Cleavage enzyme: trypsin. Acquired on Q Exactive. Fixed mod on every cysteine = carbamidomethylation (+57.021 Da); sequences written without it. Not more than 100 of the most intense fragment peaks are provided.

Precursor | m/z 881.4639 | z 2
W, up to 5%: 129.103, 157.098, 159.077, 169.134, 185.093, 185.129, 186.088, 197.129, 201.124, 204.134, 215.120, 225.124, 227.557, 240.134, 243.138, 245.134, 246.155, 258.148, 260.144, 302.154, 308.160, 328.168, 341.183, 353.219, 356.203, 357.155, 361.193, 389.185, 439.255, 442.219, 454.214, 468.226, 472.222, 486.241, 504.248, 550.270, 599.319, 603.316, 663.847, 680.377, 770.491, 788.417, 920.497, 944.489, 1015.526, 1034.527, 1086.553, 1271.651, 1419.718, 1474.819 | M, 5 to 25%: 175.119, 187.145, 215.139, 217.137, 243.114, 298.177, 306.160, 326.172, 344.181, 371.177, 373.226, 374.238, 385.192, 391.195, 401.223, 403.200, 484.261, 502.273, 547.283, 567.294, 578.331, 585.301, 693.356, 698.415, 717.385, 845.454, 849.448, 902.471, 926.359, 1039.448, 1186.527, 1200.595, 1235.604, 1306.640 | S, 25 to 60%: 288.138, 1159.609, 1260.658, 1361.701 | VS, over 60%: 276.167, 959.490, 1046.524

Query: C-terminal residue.
R = arginine.

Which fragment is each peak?
129.103 a2
157.098 b2
175.119 y1
186.088 int. GGA
187.145 int. IT-CO
197.129 int. IT-H2O
201.124 int. LS
215.139 int. IT
217.137 int. MI-CO
240.134 int. LSG-H2O
245.134 int. MI
258.148 int. LSG
260.144 a3
276.167 y2
288.138 b3
302.154 int. GMI
373.226 a4
391.195 y3
401.223 b4
403.200 int. GMIT
484.261 b5-H2O
502.273 b5
547.283 y5
585.301 b6-H2O
603.316 b6
717.385 y7
845.454 y9
902.471 y10
959.490 y11
1046.524 y12
1159.609 y13
1260.658 y14
1361.701 y15

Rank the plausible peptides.
  VGMITTLSGGGAGLGVDTR 0.99

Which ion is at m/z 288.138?
For m/z 288.138, the assignment is b3: the first 3 residues (VGM), charge 1+.